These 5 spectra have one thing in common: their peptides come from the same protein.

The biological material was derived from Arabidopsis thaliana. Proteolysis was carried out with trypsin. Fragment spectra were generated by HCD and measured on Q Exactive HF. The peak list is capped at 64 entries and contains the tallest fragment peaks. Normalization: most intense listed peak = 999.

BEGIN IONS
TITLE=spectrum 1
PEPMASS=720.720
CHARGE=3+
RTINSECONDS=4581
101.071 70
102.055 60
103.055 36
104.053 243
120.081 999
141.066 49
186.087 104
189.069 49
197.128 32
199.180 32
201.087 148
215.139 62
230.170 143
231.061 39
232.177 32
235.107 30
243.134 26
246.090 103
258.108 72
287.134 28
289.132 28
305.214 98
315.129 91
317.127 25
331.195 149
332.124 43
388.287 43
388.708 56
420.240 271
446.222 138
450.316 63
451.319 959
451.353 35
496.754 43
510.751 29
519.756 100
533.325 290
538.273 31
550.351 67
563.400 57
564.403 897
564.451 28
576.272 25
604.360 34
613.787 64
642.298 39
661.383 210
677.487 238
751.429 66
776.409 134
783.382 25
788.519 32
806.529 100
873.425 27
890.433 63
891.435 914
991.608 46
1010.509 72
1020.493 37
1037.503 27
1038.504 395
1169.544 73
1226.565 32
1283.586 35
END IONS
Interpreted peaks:
101.071 immonium Q
102.055 immonium E
104.053 immonium M
120.081 immonium F
186.087 internal GGA
189.069 internal MG
201.087 internal AE
215.139 internal EI-CO
231.061 internal DD
243.134 internal EI
246.090 internal MGG
258.108 internal GAE
305.214 tag ion
315.129 internal GGAE
317.127 internal MGGA
420.240 b1
451.319 y1
533.325 b2
564.403 y2
661.383 b3
677.487 y3
776.409 b4
788.519 y4-H2O
806.529 y4
873.425 b5-H2O
891.435 b5
991.608 y7
1010.509 a6
1020.493 b6-H2O
1038.504 b6
1169.544 b7
1226.565 b8
1283.586 b9
Peptide: [TMTpro]-DLQDDFMGGAEIIK[TMTpro]
Match probability: 0.99
Next best: none in contention

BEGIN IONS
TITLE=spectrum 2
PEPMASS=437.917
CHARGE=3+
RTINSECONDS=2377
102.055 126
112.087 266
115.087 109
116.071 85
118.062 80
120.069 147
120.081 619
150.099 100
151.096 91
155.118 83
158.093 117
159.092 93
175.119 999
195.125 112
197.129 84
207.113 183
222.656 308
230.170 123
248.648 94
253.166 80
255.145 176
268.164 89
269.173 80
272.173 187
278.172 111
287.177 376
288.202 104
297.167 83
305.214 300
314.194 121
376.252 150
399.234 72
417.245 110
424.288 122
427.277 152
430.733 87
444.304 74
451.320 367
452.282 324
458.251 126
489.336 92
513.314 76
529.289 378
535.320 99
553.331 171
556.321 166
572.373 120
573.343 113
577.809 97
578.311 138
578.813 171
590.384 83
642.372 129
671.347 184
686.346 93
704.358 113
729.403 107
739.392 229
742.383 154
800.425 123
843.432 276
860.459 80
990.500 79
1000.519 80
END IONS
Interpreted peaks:
102.055 immonium E
112.087 immonium R-NH3
120.081 immonium F
158.093 y1-NH3
175.119 y1
222.656 y3 2+
278.172 y4-H2O 2+
287.177 y4 2+
305.214 tag ion
314.194 y2-NH3
399.234 internal ELR
424.288 a1
427.277 y3-NH3
430.733 y7 2+
444.304 y3
452.282 b1
535.320 b2-H2O
553.331 b2
556.321 y4-NH3
573.343 y4
671.347 y5-NH3
739.392 b4
742.383 y6-NH3
843.432 y7-NH3
860.459 y7
Peptide: [TMTpro]-FTADELRR
Match probability: 0.99
Next best: none in contention

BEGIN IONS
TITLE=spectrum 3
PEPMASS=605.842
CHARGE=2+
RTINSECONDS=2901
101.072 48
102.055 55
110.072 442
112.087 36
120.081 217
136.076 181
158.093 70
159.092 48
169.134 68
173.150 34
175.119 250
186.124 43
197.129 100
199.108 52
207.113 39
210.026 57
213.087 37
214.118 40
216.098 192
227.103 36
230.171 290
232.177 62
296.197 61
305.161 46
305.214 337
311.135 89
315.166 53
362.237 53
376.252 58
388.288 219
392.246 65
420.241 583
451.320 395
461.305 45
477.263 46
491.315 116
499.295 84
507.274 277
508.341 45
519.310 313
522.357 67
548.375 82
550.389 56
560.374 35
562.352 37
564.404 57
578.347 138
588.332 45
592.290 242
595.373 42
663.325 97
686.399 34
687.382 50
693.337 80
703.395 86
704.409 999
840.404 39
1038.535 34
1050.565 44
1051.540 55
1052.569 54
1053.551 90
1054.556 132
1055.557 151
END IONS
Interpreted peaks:
112.087 immonium R-NH3
120.081 immonium F
158.093 y1-NH3
175.119 y1
296.197 internal PVV
305.161 y2-NH3
305.214 tag ion
392.246 b1
507.274 b2
686.399 y6-H2O
687.382 y6-NH3
703.395 b4
704.409 y6
Peptide: [TMTpro]-SDPVVSFR
Match probability: 0.90
Next best: none in contention

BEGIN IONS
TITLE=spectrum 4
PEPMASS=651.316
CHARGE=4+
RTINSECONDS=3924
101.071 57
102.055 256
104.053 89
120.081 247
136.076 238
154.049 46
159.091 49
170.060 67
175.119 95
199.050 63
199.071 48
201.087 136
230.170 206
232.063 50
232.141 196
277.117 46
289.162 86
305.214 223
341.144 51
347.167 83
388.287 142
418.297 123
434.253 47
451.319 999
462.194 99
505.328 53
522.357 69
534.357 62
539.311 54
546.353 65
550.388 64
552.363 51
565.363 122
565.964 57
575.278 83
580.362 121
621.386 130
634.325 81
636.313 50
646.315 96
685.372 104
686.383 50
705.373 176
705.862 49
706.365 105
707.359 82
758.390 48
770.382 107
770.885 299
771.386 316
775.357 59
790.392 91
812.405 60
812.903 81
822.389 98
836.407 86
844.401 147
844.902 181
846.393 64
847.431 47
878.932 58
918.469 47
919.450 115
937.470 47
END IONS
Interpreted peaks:
102.055 immonium E
104.053 immonium M
136.076 immonium Y
175.119 y1
232.141 y2
305.214 tag ion
347.167 y3
418.297 b1
462.194 y4
575.278 y5
646.315 y6
775.357 y7
822.389 b11 2+
846.393 y8
878.932 b12 2+
Peptide: [TMTpro]-LYM[Oxidation]EARPM[Oxidation]EEGLAEAIDDGR
Match probability: 0.99
Next best: none in contention

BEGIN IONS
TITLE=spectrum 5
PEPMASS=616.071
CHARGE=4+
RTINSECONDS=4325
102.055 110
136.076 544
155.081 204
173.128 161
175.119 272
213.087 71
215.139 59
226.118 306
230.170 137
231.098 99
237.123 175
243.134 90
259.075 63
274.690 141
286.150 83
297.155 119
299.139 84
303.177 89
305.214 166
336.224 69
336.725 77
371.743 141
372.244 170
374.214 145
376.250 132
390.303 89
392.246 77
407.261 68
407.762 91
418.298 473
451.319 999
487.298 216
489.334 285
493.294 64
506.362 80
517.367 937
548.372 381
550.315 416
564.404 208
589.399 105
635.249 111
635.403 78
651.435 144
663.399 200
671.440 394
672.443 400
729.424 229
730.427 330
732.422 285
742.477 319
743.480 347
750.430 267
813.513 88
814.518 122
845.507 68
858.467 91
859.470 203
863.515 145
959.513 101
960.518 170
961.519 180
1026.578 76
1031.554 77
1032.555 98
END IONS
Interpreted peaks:
102.055 immonium E
136.076 immonium Y
305.214 tag ion
392.246 b1
451.319 y1
493.294 b2
550.315 b3
564.404 y2
635.403 a4
651.435 y3
663.399 b4
732.422 b5-H2O
750.430 b5
845.507 b6-H2O
863.515 b6
1026.578 b7
Peptide: [TMTpro]-STGISLYYEM[Oxidation]TDESLK[TMTpro]
Match probability: 0.99
Next best: none in contention
Further peaks fit a co-eluting peptide: [TMTpro]-IVPGAAATEIELAQR (3+, m/z 615.02): y1 175.119, y2 303.177, y3 374.214, y4 487.298, b2 517.367, b4 671.440, y6 729.424, b5 742.477, b6 813.513, y7 858.467, y8 959.513

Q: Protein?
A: Elongation factor 2 (LOS1, Q9ASR1).

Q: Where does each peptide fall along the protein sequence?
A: FTADELRR (4-11), STGISLYYEMTDESLK (72-87), DLQDDFMGGAEIIK (544-557), SDPVVSFR (558-565), LYMEARPMEEGLAEAIDDGR (587-606).

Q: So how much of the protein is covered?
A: The sequence coverage is 66 of 843 residues, equal to 8%.